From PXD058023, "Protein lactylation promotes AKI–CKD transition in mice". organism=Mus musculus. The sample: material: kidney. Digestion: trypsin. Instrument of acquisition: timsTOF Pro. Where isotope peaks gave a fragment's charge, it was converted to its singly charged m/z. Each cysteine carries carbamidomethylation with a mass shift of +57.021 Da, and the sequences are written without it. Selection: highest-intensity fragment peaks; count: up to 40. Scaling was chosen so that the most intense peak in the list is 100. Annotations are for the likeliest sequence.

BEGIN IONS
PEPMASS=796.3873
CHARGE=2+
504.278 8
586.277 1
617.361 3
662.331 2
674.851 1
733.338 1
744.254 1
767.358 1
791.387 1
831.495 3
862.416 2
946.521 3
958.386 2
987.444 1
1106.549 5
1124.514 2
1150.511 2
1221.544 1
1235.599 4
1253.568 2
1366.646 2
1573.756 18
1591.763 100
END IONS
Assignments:
  504.28 y4+
  617.36 y5+
  831.50 y6+
  946.52 y7+
  1106.55 y8+
  1235.60 y9+
  674.85 y10++
  744.25 b6-NH3+
  958.39 b7-NH3+
  1591.76 parent+
Assignment: QDLECDK(+86.04)ISLER (very likely)
PTMs: hydroxyisobutyrylation on K7; Chemical formula: C65H110N18O26S; Intensity explained: 78%; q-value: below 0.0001; Neutral mass: 1590.760 Da